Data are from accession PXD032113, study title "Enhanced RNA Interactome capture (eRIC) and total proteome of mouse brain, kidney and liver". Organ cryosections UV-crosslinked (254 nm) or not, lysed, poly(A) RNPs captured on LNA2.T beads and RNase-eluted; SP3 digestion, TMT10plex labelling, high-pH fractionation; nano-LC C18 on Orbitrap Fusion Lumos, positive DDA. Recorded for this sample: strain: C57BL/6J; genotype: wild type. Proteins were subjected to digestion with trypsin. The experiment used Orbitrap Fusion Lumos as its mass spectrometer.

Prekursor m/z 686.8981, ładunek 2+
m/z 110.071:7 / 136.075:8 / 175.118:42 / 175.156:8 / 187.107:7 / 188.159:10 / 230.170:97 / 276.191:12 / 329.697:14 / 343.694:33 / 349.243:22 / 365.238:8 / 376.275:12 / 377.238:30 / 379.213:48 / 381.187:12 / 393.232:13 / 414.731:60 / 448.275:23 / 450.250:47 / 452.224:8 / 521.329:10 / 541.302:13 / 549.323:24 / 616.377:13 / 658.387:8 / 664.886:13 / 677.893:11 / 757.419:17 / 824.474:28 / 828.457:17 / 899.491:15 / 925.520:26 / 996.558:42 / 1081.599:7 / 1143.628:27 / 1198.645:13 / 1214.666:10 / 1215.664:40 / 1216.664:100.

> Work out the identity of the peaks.
m/z 175.12: y1
m/z 616.38: y6
m/z 824.47: y8
m/z 925.52: y9
m/z 996.56: y10
m/z 377.24: b1
m/z 448.28: b2
m/z 549.32: b3
m/z 757.42: b5
m/z 379.21: b5^2
m/z 828.46: b6
m/z 414.73: b6^2
m/z 899.49: b7
m/z 450.25: b7^2
m/z 1081.60: b9-18
m/z 541.30: b9-18^2
m/z 349.24: a1
m/z 521.33: a3
m/z 677.89: p-18^2
m/z 187.11: int. SV
m/z 381.19: int. ATHA
m/z 110.07: Imm-H
m/z 230.17: intact tag

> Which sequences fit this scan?
(tmt)-FATHAAALSVR, confident, 99%

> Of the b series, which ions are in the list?
b1, b2, b3, b5, b6 and b7.